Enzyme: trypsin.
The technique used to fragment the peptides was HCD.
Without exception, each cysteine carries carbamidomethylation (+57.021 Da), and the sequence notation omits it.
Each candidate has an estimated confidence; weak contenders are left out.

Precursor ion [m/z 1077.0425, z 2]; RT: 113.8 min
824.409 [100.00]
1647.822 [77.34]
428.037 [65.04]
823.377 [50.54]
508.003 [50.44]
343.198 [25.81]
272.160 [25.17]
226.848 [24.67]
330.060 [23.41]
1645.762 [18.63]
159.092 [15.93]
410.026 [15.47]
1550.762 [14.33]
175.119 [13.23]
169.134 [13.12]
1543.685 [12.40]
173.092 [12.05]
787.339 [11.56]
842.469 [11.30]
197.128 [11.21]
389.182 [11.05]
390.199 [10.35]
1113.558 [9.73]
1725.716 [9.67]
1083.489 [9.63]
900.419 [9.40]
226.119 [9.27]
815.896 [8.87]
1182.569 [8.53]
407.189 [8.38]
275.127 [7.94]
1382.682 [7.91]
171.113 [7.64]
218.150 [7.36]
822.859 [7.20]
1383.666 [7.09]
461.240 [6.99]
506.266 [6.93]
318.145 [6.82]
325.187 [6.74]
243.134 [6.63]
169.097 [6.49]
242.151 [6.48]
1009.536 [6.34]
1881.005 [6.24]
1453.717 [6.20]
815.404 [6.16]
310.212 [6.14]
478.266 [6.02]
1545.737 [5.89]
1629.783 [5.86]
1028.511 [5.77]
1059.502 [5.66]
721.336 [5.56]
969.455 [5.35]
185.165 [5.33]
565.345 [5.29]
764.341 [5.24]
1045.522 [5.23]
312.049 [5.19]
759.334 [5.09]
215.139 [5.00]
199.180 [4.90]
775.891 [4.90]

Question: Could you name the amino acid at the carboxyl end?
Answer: Lysine, K.

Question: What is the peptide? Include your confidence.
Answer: TAVAYPPASLVNTFGEWMAK
How sure: 0.99

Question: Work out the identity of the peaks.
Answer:
159.092,Imm-W
169.097,int. PA
171.113,int. AV
173.092,b2+
218.150,y2+
242.151,int. AVA
272.160,b3+
325.187,b4-H2O+
343.198,b4+
478.266,a5+
506.266,b5+
721.336,y6+
775.891,y14++
815.404,y15-H2O++
815.896,y15-NH3++
824.409,y15++
969.455,y8+
1083.489,y9+
1182.569,y10+
1382.682,y12+
1453.717,y13+
1550.762,y14+
1647.822,y15+

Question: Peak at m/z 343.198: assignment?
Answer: m/z 343.198 represents b4+, namely the first 4 residues (TAVA), charge 1+.

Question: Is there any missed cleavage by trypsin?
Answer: Missed sites: 0.